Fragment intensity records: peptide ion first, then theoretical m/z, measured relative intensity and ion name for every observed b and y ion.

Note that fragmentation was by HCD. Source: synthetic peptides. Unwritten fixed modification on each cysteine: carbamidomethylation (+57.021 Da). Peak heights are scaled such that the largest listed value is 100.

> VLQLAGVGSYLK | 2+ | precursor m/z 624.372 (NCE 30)
147.113	14	y1
213.160	41	b2
260.197	10	y2
341.218	72	b3
397.724	5	y8^2
423.260	7	y3
454.302	11	b4
510.292	10	y4
518.295	10	y10^2
525.340	9	b5
567.314	50	y5
574.837	4	y11^2
666.382	12	y6
723.404	90	y7
794.441	100	y8
907.525	77	y9
1035.583	47	y10

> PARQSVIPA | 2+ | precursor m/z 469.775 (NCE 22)
169.097	1	b2
187.108	100	y2
227.132	1	b4^2
270.648	1	b5^2
300.192	4	y3
320.182	6	b6^2
325.198	1	b3
376.724	13	b7^2
425.251	6	b8^2
453.257	1	b4
540.289	1	b5
639.357	11	b6
752.441	88	b7
770.452	1	y7
841.489	1	y8

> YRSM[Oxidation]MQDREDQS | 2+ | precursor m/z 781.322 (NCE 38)
234.108	14	y2
320.172	38	b2
407.204	16	b3
607.258	12	b9^2
634.279	100	y5
664.772	78	b10^2
877.365	16	y7
928.365	11	b7
1008.405	24	y8

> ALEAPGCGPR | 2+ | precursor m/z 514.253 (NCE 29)
175.119	4	y1
185.128	40	b2
272.172	1	y2
314.171	26	b3
322.153	40	y6^2
329.193	4	y3
357.671	6	y7^2
385.208	6	b4
489.224	2	y4
546.245	8	y5
643.298	100	y6
714.335	33	y7
843.378	40	y8

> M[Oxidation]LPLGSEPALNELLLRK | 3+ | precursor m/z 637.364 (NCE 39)
147.113	11	y1
261.127	25	b2
303.214	9	y2
321.737	2	y5^2
358.180	7	b3
416.298	12	y3
443.279	3	y7^2
471.264	3	b4
499.821	3	y8^2
528.285	2	b5
529.382	25	y4
583.866	31	y10^2
642.466	28	y5
648.388	2	y11^2
720.414	6	y13^2
744.360	4	b7
771.509	20	y6
776.956	4	y14^2
825.483	5	y15^2
885.552	46	y7
998.636	23	y8
1069.673	15	y9
1166.726	100	y10
1295.768	8	y11
1382.800	7	y12
1439.822	28	y13
1552.906	6	y14

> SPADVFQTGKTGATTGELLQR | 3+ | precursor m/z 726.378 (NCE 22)
175.119	12	y1
185.092	23	b2
256.129	18	b3
303.178	19	y2
371.156	36	b4
408.732	8	y7^2
416.262	19	y3
459.256	15	y8^2
470.225	55	b5
494.775	3	y9^2
523.285	2	y10^2
529.346	16	y4
566.785	13	b11^2
573.809	8	y11^2
595.296	10	b12^2
617.293	21	b6
630.815	24	b13^2
637.857	7	y12^2
658.388	15	y5
666.367	22	y13^2
681.338	33	b14^2
715.410	73	y6
716.891	46	y14^2
731.862	51	b15^2
745.352	21	b7
780.921	38	y15^2
816.457	35	y7
824.894	14	b17^2
854.455	100	y16^2
881.436	12	b18^2
903.421	6	b9
903.989	25	y17^2
917.505	31	y8
937.978	12	b19^2
961.503	27	y18^2
988.542	9	y9
997.021	25	y19^2
1002.008	6	b20^2
1031.516	4	b10
1045.547	12	y20^2
1045.564	12	y10
1146.611	7	y11
1260.622	6	b13

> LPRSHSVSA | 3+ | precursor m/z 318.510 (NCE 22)
177.087	28	y2
296.172	10	b5^2
339.688	60	b6^2
389.222	42	b7^2
420.720	24	y8^2
432.738	100	b8^2
591.336	16	b5
678.368	16	b6

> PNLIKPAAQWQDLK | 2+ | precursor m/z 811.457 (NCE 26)
147.113	16	y1
212.103	21	b2
260.197	25	y2
325.187	75	b3
375.224	3	y3
438.271	46	b4
503.282	3	y4
566.366	14	b5
592.825	3	y10^2
681.862	16	b12^2
689.362	7	y5
705.909	7	y12^2
762.930	7	y13^2
888.457	3	y7
933.552	3	b9
1056.547	100	y9
1184.642	35	y10
1297.726	8	y11
1362.716	12	b12

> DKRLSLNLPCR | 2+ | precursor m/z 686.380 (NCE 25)
175.119	2	y1
400.230	1	b3
432.202	1	y3
564.819	2	y9^2
628.866	100	y10^2
772.413	1	y6
859.445	1	y7
940.557	2	b8
972.530	2	y8
1197.641	1	b10

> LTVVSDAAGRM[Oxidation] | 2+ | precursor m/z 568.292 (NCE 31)
166.053	6	y1
215.139	40	b2
261.129	1	y5^2
314.207	17	b3
322.154	2	y2
362.158	2	y7^2
379.176	16	y3
411.692	3	y8^2
413.276	8	b4
450.213	17	y4
461.227	3	y9^2
500.308	2	b5
511.750	1	y10^2
521.250	25	y5
615.335	1	b6
636.277	26	y6
686.372	1	b7
723.309	100	y7
757.409	1	b8
822.377	59	y8
921.446	25	y9
970.532	2	b10
1022.494	5	y10